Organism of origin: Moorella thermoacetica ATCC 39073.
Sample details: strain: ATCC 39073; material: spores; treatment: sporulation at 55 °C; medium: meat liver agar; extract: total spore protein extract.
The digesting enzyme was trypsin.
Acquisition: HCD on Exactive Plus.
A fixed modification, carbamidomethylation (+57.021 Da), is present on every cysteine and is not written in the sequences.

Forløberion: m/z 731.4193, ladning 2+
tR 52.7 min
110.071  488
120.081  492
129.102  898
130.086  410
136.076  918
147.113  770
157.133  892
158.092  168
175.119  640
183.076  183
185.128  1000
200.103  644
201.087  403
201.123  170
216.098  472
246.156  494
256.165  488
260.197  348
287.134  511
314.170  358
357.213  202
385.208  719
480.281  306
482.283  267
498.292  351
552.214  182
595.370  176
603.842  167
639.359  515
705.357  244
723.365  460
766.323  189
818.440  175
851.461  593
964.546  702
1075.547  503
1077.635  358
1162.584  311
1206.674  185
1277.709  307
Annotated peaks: 147.113 = y1, 260.197 = y2, 480.281 = y4, 723.365 = y6, 851.461 = y7, 964.546 = y8, 1077.635 = y9, 1206.674 = y10, 603.842 = y10++, 1277.709 = y11, 639.359 = y11++, 185.128 = b2, 256.165 = b3, 385.208 = b4, 498.292 = b5, 129.102 = y1-H2O, 130.086 = y1-NH3, 705.357 = y6-H2O, 157.133 = a2, 357.213 = a4, 183.076 = internal AE-H2O, 201.087 = internal AE, 314.170 = internal LAE, 136.076 = immonium Y
First choice: ALAEILKNEGYIK 0.99
Mods: none; Chemical formula: C67H112N16O20; Calculated monoisotopic mass: 1460.8239 Da; Error: +0.1 ppm; Backbone bonds with an ion: 9 of 12; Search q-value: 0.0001; Observed mass: 1460.824 Da; Order taken from the database: A1-L2, N8-E9, G10-Y11